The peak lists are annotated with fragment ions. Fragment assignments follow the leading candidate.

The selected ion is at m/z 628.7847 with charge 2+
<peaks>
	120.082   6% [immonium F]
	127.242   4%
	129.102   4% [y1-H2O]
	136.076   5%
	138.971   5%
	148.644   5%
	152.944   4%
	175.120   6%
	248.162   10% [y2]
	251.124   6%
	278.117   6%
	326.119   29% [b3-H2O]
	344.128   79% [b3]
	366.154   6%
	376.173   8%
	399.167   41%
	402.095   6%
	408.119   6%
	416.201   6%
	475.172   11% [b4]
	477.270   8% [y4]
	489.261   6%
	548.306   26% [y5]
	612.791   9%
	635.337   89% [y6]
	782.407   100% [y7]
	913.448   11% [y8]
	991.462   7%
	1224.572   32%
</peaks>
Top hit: [Gln->pyro-Glu]-QTMMFSATQTK
Certainty: very strong
Modified residues: cyclisation to pyroglutamate on the N-terminus; Elemental formula: C53H85N13O18S2; Monoisotopic mass: 1255.5577 Da; From protein: ATP-dependent RNA helicase (LOC113496753, A0A7E5VUR3); Species: Trichoplusia ni

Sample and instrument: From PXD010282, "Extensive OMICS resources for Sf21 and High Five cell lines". Species in the dataset: Spodoptera frugiperda and Trichoplusia ni. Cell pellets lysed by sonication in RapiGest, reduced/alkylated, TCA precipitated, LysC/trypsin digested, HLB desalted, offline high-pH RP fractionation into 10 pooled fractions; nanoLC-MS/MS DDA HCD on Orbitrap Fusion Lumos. Conditions of this sample: strain: High Five; material: cells; extract: tryptic peptides, high pH reversed-phase prefractionated; method: MaxQuant Andromeda peak list, HCD FTMS. Enzymatic digestion was performed using trypsin. Fragment peaks have been charge-reduced to 1+ wherever their charge could be determined.